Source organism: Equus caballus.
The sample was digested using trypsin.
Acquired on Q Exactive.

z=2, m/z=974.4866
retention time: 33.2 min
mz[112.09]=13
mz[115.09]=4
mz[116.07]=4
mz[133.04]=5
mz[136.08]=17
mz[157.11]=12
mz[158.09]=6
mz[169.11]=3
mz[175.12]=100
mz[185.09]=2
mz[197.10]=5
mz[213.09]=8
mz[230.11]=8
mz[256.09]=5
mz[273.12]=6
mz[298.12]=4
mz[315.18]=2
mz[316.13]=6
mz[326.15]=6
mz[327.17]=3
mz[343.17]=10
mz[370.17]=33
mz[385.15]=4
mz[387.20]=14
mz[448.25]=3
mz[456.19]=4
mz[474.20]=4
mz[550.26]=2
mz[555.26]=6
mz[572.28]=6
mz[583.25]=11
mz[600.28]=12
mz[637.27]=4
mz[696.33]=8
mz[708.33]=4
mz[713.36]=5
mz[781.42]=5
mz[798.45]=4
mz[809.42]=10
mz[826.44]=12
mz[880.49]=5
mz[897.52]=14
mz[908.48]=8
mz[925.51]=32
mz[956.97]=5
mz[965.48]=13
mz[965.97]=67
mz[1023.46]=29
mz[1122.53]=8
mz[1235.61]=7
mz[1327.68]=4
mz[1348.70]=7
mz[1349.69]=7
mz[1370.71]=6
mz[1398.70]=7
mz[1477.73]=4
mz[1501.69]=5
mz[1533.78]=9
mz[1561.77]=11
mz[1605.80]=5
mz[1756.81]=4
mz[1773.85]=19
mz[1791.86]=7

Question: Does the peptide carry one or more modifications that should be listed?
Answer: No modification to report.

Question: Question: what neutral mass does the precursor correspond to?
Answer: The neutral mass is 1946.959 Da, from (m/z − 1.00728) × 2.

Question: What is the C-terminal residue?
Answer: R = arginine.

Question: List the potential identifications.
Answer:
* RGEQELLVPMSSAYPDR (99%)

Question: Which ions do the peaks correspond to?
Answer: 112.09 = imm R-NH3, 136.08 = imm Y, 157.11 = y1-H2O, 158.09 = y1-NH3, 175.12 = y1, 185.09 = internal PD-CO, 197.10 = b2-NH3, 213.09 = internal PD, 273.12 = y2-NH3, 298.12 = internal PMS-H2O, 315.18 = a3, 316.13 = internal PMS, 326.15 = b3-NH3, 343.17 = b3, 370.17 = y3-NH3, 387.20 = y3, 474.20 = internal PMSSA, 550.26 = y4, 572.28 = a5, 583.25 = b5-NH3, 600.28 = b5, 637.27 = internal PMSSAY, 696.33 = b6-NH3, 708.33 = y6, 713.36 = b6, 798.45 = a7, 809.42 = b7-NH3, 826.44 = b7, 897.52 = a8, 908.48 = b8-NH3, 925.51 = b8, 965.48 = p-H2O++, 965.97 = p-NH3++, 1023.46 = y9, 1122.53 = y10, 1235.61 = y11, 1327.68 = b12, 1348.70 = y12, 1349.69 = y12 M+1, 1370.71 = a13, 1398.70 = b13, 1477.73 = y13, 1533.78 = a14, 1561.77 = b14, 1605.80 = y14, 1756.81 = b16-NH3, 1773.85 = b16, 1791.86 = y16

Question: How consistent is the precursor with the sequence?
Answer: Calculation gives m/z 974.4833, hence an error of +3.4 ppm.

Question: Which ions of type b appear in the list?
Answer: b3, b5, b6, b7, b8, b12, b13, b14 and b16.

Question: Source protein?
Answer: Alpha-1-B glycoprotein (A1BG, F6VJR6), residues 248 to 264.